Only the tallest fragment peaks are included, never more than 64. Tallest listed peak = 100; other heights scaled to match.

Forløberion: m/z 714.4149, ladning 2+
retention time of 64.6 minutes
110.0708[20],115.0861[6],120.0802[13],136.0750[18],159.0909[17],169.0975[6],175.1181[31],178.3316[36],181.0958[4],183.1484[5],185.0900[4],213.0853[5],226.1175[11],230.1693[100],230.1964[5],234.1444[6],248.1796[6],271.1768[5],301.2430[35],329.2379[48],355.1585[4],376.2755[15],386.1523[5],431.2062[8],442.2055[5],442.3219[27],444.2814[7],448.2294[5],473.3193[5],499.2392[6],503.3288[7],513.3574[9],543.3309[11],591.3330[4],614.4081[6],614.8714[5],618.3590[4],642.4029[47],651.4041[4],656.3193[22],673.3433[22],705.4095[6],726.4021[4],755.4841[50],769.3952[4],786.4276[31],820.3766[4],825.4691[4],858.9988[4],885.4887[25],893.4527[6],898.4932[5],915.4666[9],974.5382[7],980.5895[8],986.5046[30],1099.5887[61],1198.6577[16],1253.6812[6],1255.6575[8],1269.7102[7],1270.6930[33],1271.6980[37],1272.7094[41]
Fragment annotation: 175.1181 y1, 448.2294 y3, 673.3433 y5, 786.4276 y6, 915.4666 y7, 986.5046 y8, 1099.5887 y9, 329.2379 b1, 442.3219 b2, 513.3574 b3, 642.4029 b4, 755.4841 b5, 980.5895 b7, 271.1768 y2-NH3, 431.2062 y3-NH3, 656.3193 y5-NH3, 769.3952 y6-NH3, 301.2430 a1, 614.4081 a4, 705.4095 prec-H2O++, 226.1175 internal PQ, 230.1693 intact tag
Best candidate: (+229.16)-VLAELPQC(+57.02)LR (near certain)
Modifications: a TMT 6/10/11-plex tag on the N-terminus and carbamidomethylation on C8 | Elemental formula: C60[13C]4H111N16[15N]O17S | Calculated monoisotopic mass: 1426.8169 Da | Matched intensity: 56% | Bond coverage: 7 of 9 | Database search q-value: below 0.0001 | Protein: Ras-related protein Rab-34 (RAB34, Q9BZG1)

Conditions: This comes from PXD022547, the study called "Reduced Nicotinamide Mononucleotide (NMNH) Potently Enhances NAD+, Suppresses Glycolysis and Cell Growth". Sample origin: Homo sapiens. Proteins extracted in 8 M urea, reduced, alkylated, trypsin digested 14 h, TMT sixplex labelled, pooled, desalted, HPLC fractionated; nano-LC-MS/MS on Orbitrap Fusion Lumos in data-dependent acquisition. Recorded for this sample: material: cultured cells. The digesting enzyme was trypsin. The mass spectrometer used was Orbitrap Fusion Lumos, with HCD as the fragmentation method.